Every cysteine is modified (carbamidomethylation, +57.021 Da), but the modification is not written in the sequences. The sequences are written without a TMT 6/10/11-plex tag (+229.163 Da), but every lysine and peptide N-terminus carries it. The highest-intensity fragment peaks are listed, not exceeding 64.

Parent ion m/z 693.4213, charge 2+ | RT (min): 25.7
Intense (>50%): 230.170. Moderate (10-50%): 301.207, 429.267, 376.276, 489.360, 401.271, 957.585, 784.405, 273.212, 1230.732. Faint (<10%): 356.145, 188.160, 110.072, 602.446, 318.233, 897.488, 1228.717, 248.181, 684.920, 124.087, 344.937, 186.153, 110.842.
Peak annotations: y1 at 376.276 | y2 at 489.360 | y3 at 602.446 | y6 at 957.585 | b1 at 301.207 | b2 at 429.267 | b5 at 784.405 | b6 at 897.488 | a1 at 273.212 | a2 at 401.271 | int(PEE) at 356.145 | whole tag at 230.170
Peptide candidates:
1) AQPEEILK: 99%
Mods: only the fixed ones; Formula: C57[13C]8H110N12[15N]2O18; Precursor mass error: -3.7 ppm; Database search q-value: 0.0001; Observed mass: 1384.828 Da

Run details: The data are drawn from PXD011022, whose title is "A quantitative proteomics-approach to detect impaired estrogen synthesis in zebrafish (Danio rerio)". organism=Danio rerio. Experimental condition: material: testis; time: 21 days exposure. Protease: trypsin. Note that the instrument was Q Exactive.